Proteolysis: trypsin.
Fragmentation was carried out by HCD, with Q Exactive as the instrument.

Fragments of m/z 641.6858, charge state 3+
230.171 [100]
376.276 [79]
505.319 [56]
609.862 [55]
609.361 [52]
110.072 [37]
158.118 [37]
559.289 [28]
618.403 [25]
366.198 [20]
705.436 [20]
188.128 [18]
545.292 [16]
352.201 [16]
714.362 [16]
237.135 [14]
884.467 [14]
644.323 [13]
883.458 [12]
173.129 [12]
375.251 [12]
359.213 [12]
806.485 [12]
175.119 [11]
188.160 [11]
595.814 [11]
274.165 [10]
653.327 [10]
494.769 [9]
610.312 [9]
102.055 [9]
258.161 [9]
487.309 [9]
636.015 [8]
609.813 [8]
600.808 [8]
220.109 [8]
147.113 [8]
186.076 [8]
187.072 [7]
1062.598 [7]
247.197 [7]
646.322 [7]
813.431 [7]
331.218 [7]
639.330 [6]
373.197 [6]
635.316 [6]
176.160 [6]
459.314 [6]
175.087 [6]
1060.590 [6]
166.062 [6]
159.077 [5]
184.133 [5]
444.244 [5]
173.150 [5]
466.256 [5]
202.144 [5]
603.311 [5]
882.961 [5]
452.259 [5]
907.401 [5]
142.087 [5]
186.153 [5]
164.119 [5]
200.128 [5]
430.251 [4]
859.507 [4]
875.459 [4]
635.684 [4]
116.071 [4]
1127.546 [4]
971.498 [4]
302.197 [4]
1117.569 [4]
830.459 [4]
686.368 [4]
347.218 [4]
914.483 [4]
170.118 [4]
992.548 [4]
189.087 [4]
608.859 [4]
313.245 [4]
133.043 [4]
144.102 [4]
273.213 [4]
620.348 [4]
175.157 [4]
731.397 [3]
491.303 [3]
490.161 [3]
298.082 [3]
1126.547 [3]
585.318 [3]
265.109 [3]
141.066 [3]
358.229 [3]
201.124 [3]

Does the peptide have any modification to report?
Yes; a TMT 6/10/11-plex tag on the N-terminus and a TMT 6/10/11-plex tag on K13.

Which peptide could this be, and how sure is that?
[TMT6plex]-ERSEVTGETSLEK[TMT6plex], probability 0.99

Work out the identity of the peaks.
102.055,Imm-E
230.171,whole tag
258.161,b2 2+
331.218,a1
359.213,b1
366.198,b4 2+
376.276,y1
466.256,b6 2+
487.309,y2-H2O
494.769,b7 2+
505.319,y2
559.289,b8 2+
585.318,b3-NH3
600.808,b9-H2O 2+
609.813,b9 2+
610.312,b9 2+ M+1
618.403,y3
635.684,precursor-H2O 3+
636.015,precursor-NH3 3+
644.323,b10-H2O 2+
653.327,b10 2+
705.436,y4
714.362,b4-NH3
731.397,b4
806.485,y5
813.431,b5-NH3
830.459,b5
914.483,b6-NH3
971.498,b7-NH3
992.548,y7
1117.569,b8

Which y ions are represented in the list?
y1, y2, y3, y4, y5 and y7.

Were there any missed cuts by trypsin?
Missed sites: 1, after R2.

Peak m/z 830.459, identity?
Identity of m/z 830.459: b5 - the first 5 residues (ERSEV), charge 1+.